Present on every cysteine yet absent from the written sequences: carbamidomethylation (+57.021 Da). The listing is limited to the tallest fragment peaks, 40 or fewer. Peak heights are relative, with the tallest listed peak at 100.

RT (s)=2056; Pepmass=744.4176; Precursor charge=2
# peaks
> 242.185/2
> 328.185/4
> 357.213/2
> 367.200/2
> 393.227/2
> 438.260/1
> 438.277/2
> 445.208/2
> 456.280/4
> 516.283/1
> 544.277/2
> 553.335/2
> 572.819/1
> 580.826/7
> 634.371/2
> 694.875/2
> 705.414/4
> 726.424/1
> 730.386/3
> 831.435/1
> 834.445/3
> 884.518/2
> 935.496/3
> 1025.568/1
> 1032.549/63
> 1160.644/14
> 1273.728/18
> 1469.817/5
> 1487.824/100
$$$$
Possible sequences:
1. VDLKPTEAQLAFR 0.99
Modified residues: none
Calculated monoisotopic mass: 1486.8144 Da
Error: +4.2 ppm
Intensity explained: 92%
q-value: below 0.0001
Protein: M61 glycyl aminopeptidase (CCNA_02622, A0A0H3CCL1)
Explained peaks: 242.185 -> int. LK; 328.185 -> b3; 357.213 -> int. DLK; 393.227 -> y3; 438.277 -> b4-H2O; 456.280 -> b4; 553.335 -> b5; 580.826 -> y10^2; 634.371 -> y5; 694.875 -> y12^2; 705.414 -> y6; 834.445 -> y7; 935.496 -> y8; 1032.549 -> y9; 1160.644 -> y10; 1273.728 -> y11; 1487.824 -> precursor

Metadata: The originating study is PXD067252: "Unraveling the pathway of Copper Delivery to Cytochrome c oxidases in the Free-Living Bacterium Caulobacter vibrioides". This one is from Caulobacter vibrioides NA1000. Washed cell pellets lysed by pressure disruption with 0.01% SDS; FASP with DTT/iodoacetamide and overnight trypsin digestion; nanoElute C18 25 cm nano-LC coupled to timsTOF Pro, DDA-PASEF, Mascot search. Digested with trypsin. Measured on timsTOF Pro.